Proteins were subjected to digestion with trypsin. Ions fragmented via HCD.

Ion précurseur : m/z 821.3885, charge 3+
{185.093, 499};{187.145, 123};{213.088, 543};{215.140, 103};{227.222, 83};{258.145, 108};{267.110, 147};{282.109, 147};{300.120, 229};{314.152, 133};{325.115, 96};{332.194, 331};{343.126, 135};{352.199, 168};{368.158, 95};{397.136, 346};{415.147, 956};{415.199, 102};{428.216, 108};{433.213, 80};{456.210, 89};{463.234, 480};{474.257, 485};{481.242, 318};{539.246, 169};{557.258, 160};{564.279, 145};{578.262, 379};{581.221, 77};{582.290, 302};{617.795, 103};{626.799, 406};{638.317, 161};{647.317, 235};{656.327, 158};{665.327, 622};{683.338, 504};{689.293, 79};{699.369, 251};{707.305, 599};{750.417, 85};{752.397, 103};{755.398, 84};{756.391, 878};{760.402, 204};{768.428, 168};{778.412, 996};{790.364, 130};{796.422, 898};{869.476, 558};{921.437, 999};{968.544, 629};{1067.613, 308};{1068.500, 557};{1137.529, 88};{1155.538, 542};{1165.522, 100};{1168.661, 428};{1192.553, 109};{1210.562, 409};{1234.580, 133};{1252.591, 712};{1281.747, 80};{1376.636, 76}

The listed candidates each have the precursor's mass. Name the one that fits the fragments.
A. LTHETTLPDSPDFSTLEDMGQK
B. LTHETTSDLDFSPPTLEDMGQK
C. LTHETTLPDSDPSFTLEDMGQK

(C)

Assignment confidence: secure
Assigned peaks:
* 921.437 = y_8
* 778.412 = b_7-H2O
* 415.147 = int PDSD
* 796.422 = b_7
* 1252.591 = y_11
* 665.327 = b_6-H2O
* 707.305 = y_6
* 1068.500 = y_9
* 213.088 = int PD
* 1155.538 = y_10
* 683.338 = b_6
* 185.093 = int PS
* 463.234 = y_4
* 1210.562 = b_11
* 626.799 = y_11^2
* 578.262 = y_5
* 332.194 = y_3
* 481.242 = b_4
* 582.290 = b_5
* 300.120 = int PDS
* 352.199 = b_3
* 768.428 = a_7
* 267.110 = int HE
* 282.109 = int PDS-H2O
* 564.279 = b_5-H2O
* 1234.580 = y_11-H2O
* 187.145 = a_2
* 1192.553 = b_11-H2O
* 258.145 = y_2-NH3
* 617.795 = y_11-H2O^2
* 215.140 = b_2
* 368.158 = int THE
* 1137.529 = y_10-H2O
* 433.213 = int PSFT
* 689.293 = y_6-H2O
* 1376.636 = b_13-H2O